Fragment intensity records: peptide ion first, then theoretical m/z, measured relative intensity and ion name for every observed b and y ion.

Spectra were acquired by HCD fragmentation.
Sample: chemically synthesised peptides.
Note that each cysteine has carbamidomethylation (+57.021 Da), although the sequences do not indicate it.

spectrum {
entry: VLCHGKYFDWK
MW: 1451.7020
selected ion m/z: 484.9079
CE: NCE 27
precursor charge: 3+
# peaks
MZ=147.11|INT=18.6 y1
MZ=213.16|INT=16.5 b2
MZ=333.19|INT=77.9 y2
MZ=348.19|INT=3.2 b6 2+
MZ=373.19|INT=2.5 b3
MZ=429.72|INT=5.1 b7 2+
MZ=448.22|INT=5.4 y3
MZ=472.24|INT=2.4 y7 2+
MZ=503.25|INT=3.0 b8 2+
MZ=510.25|INT=3.3 b4
MZ=540.77|INT=25.6 y8 2+
MZ=560.77|INT=32.3 b9 2+
MZ=595.29|INT=9.8 y4
MZ=620.78|INT=100.0 y9 2+
MZ=677.32|INT=99.1 y10 2+
MZ=695.37|INT=4.5 b6
MZ=758.35|INT=7.6 y5
MZ=943.47|INT=11.2 y7
MZ=1080.53|INT=5.2 y8
}

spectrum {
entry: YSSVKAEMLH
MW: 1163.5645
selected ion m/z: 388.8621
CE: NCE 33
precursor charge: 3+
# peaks
MZ=156.08|INT=100.0 y1
MZ=251.10|INT=1.7 b2
MZ=269.16|INT=14.8 y2
MZ=283.15|INT=2.2 b5 2+
MZ=364.69|INT=9.3 y6 2+
MZ=400.20|INT=6.2 y3
MZ=457.74|INT=3.0 y8 2+
MZ=501.26|INT=4.4 y9 2+
MZ=529.24|INT=3.9 y4
MZ=565.30|INT=5.2 b5
MZ=600.28|INT=18.1 y5
MZ=728.38|INT=9.1 y6
}

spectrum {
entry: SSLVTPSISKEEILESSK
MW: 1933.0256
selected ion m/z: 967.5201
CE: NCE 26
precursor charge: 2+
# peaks
MZ=234.14|INT=9.5 y2
MZ=288.16|INT=31.1 b3
MZ=321.18|INT=23.3 y3
MZ=387.22|INT=30.0 b4
MZ=450.22|INT=11.3 y4
MZ=488.27|INT=39.9 b5
MZ=563.30|INT=10.3 y5
MZ=686.37|INT=3.0 b13 2+
MZ=723.89|INT=75.6 y13 2+
MZ=774.41|INT=67.4 y14 2+
MZ=823.95|INT=23.3 y15 2+
MZ=880.49|INT=13.1 y16 2+
MZ=934.47|INT=4.2 y8
MZ=1062.57|INT=2.4 y9
MZ=1149.60|INT=19.1 y10
MZ=1371.74|INT=6.8 b13
MZ=1446.77|INT=100.0 y13
MZ=1547.82|INT=36.7 y14
MZ=1646.88|INT=3.0 y15
}

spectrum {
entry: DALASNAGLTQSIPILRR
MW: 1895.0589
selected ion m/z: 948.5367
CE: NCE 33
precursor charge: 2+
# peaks
MZ=175.12|INT=24.4 y1
MZ=187.07|INT=7.6 b2
MZ=300.16|INT=19.2 b3
MZ=331.22|INT=1.5 y2
MZ=371.19|INT=9.5 b4
MZ=444.30|INT=1.2 y3
MZ=458.22|INT=2.8 b5
MZ=542.34|INT=2.6 y9 2+
MZ=572.27|INT=1.4 b6
MZ=598.88|INT=1.9 y10 2+
MZ=627.39|INT=7.0 y11 2+
MZ=643.30|INT=6.4 b7
MZ=654.44|INT=10.3 y5
MZ=662.91|INT=7.4 y12 2+
MZ=700.33|INT=2.2 b8
MZ=719.93|INT=5.3 y13 2+
MZ=763.44|INT=7.0 y14 2+
MZ=767.53|INT=2.3 y6
MZ=798.96|INT=8.9 y15 2+
MZ=813.41|INT=2.1 b9
MZ=854.56|INT=2.7 y7
MZ=855.50|INT=6.2 y16 2+
MZ=891.02|INT=100.0 y17 2+
MZ=914.46|INT=1.3 b10
MZ=982.62|INT=1.9 y8
MZ=1083.66|INT=4.0 y9
MZ=1196.75|INT=0.8 y10
MZ=1253.77|INT=3.3 y11
MZ=1324.81|INT=1.0 y12
}

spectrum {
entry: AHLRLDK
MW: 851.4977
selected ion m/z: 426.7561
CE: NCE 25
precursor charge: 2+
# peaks
MZ=147.11|INT=21.6 y1
MZ=209.10|INT=72.5 b2
MZ=262.14|INT=5.2 y2
MZ=322.19|INT=11.5 b3
MZ=353.70|INT=28.1 b6 2+
MZ=375.22|INT=1.8 y3
MZ=391.24|INT=80.7 y6 2+
MZ=478.29|INT=5.2 b4
MZ=531.32|INT=15.6 y4
MZ=591.37|INT=1.9 b5
MZ=644.41|INT=100.0 y5
MZ=706.40|INT=39.5 b6
MZ=781.47|INT=3.4 y6
}

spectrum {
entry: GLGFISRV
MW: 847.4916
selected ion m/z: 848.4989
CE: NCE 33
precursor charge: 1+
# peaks
MZ=171.11|INT=15.9 b2
MZ=228.13|INT=53.8 b3
MZ=274.19|INT=10.5 y2
MZ=361.22|INT=17.4 y3
MZ=375.20|INT=100.0 b4
MZ=474.30|INT=8.8 y4
MZ=488.29|INT=24.2 b5
MZ=575.32|INT=8.5 b6
MZ=621.37|INT=4.4 y5
MZ=678.39|INT=7.8 y6
MZ=731.42|INT=61.4 b7
MZ=791.48|INT=3.1 y7
}

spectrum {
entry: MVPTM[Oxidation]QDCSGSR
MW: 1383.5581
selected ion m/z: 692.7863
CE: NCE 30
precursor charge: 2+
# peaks
MZ=175.12|INT=1.4 y1
MZ=231.12|INT=5.3 b2
MZ=478.68|INT=2.4 y8 2+
MZ=529.21|INT=4.2 y9 2+
MZ=566.24|INT=5.5 y5
MZ=577.73|INT=100.0 y10 2+
MZ=627.27|INT=1.4 y11 2+
MZ=681.26|INT=5.0 y6
MZ=809.32|INT=7.3 y7
MZ=956.36|INT=7.1 y8
MZ=1057.40|INT=6.1 y9
MZ=1154.46|INT=19.0 y10
}

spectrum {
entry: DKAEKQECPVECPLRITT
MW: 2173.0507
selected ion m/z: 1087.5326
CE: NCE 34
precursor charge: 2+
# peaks
MZ=244.13|INT=70.0 b2
MZ=315.17|INT=100.0 b3
MZ=444.21|INT=79.8 b4
MZ=490.30|INT=28.7 y4
MZ=572.30|INT=38.3 b5
MZ=700.44|INT=65.3 y6
MZ=829.41|INT=19.7 b7
MZ=860.47|INT=83.1 y7
MZ=989.51|INT=34.6 y8
}

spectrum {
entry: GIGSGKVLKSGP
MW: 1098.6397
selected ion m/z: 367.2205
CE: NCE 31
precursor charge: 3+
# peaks
MZ=116.07|INT=100.0 y1
MZ=171.11|INT=38.5 b2
MZ=173.09|INT=73.5 y2
MZ=228.13|INT=2.3 b3
MZ=260.12|INT=18.0 y3
MZ=356.72|INT=2.2 b8 2+
MZ=364.74|INT=11.3 y7 2+
MZ=388.22|INT=49.2 y4
MZ=393.25|INT=16.0 y8 2+
MZ=436.76|INT=16.1 y9 2+
MZ=465.27|INT=61.4 y10 2+
MZ=501.30|INT=62.8 y5
MZ=600.37|INT=50.4 y6
MZ=728.47|INT=4.5 y7
MZ=785.49|INT=4.4 y8
}

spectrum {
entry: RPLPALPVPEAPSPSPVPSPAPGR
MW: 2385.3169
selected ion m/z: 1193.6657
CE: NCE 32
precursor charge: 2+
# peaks
MZ=175.12|INT=20.4 y1
MZ=254.16|INT=29.2 b2
MZ=329.19|INT=31.7 y3
MZ=367.25|INT=22.5 b3
MZ=497.28|INT=31.2 y5
MZ=535.34|INT=14.4 b5
MZ=648.42|INT=27.0 b6
MZ=681.37|INT=40.4 y7
MZ=745.47|INT=6.4 b7
MZ=771.90|INT=6.7 y16 2+
MZ=844.54|INT=24.6 b8
MZ=877.49|INT=17.1 y9
MZ=1061.57|INT=14.1 y11
MZ=1070.64|INT=100.0 b10
MZ=1141.67|INT=32.4 b11
MZ=1148.61|INT=6.1 y12
MZ=1245.66|INT=23.1 y13
MZ=1316.70|INT=80.9 y14
MZ=1325.76|INT=24.0 b13
MZ=1509.84|INT=15.1 b15
MZ=1542.79|INT=32.5 y16
MZ=1705.96|INT=46.1 b17
MZ=1738.91|INT=41.6 y18
MZ=1852.00|INT=9.4 y19
MZ=1890.05|INT=10.9 b19
}

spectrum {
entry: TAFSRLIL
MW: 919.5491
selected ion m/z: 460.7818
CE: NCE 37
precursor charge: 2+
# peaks
MZ=132.10|INT=10.6 y1
MZ=173.09|INT=37.0 b2
MZ=245.19|INT=3.5 y2
MZ=282.15|INT=2.9 b5 2+
MZ=320.16|INT=1.1 b3
MZ=358.27|INT=0.3 y3
MZ=407.19|INT=0.4 b4
MZ=514.37|INT=5.1 y4
MZ=563.29|INT=27.4 b5
MZ=601.40|INT=42.0 y5
MZ=676.38|INT=9.5 b6
MZ=748.47|INT=100.0 y6
MZ=789.46|INT=1.7 b7
MZ=819.51|INT=19.2 y7
}

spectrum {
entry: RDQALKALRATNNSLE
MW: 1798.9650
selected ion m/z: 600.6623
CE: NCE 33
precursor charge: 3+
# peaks
MZ=148.06|INT=56.9 y1
MZ=236.12|INT=1.3 b4 2+
MZ=261.14|INT=28.2 y2
MZ=272.14|INT=8.9 b2
MZ=292.66|INT=1.2 b5 2+
MZ=348.18|INT=1.4 y3
MZ=356.71|INT=1.1 b6 2+
MZ=392.23|INT=6.0 b7 2+
MZ=400.19|INT=3.5 b3
MZ=448.77|INT=1.7 b8 2+
MZ=471.23|INT=15.1 b4
MZ=526.82|INT=5.8 b9 2+
MZ=562.34|INT=2.7 b10 2+
MZ=584.32|INT=27.4 b5
MZ=612.86|INT=5.5 b11 2+
MZ=665.38|INT=2.0 y12 2+
MZ=669.88|INT=32.5 b12 2+
MZ=712.41|INT=4.9 b6
MZ=726.91|INT=70.8 b13 2+
MZ=770.42|INT=100.0 b14 2+
MZ=783.45|INT=1.6 b7
MZ=826.96|INT=27.9 b15 2+
MZ=904.45|INT=1.4 y8
MZ=1017.53|INT=1.0 y9
MZ=1088.57|INT=2.7 y10
}

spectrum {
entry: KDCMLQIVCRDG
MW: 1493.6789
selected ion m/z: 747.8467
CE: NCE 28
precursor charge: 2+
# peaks
MZ=244.13|INT=24.6 b2
MZ=347.17|INT=22.1 y3
MZ=404.16|INT=18.5 b3
MZ=445.22|INT=9.0 b7 2+
MZ=507.20|INT=46.6 y4
MZ=535.20|INT=11.0 b4
MZ=606.27|INT=77.7 y5
MZ=648.28|INT=26.3 b5
MZ=652.82|INT=20.5 b10 2+
MZ=710.33|INT=31.5 b11 2+
MZ=719.35|INT=76.4 y6
MZ=776.34|INT=19.2 b6
MZ=847.41|INT=100.0 y7
MZ=889.43|INT=24.3 b7
MZ=960.49|INT=74.4 y8
MZ=988.50|INT=15.6 b8
MZ=1091.53|INT=25.2 y9
MZ=1148.53|INT=7.1 b9
MZ=1251.56|INT=44.6 y10
MZ=1366.59|INT=48.7 y11
}

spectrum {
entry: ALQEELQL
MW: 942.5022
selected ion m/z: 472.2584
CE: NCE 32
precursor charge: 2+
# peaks
MZ=132.10|INT=100.0 y1
MZ=185.13|INT=31.0 b2
MZ=260.16|INT=15.2 y2
MZ=313.19|INT=43.4 b3
MZ=442.23|INT=30.3 b4
MZ=571.27|INT=55.6 b5
MZ=684.36|INT=11.8 b6
}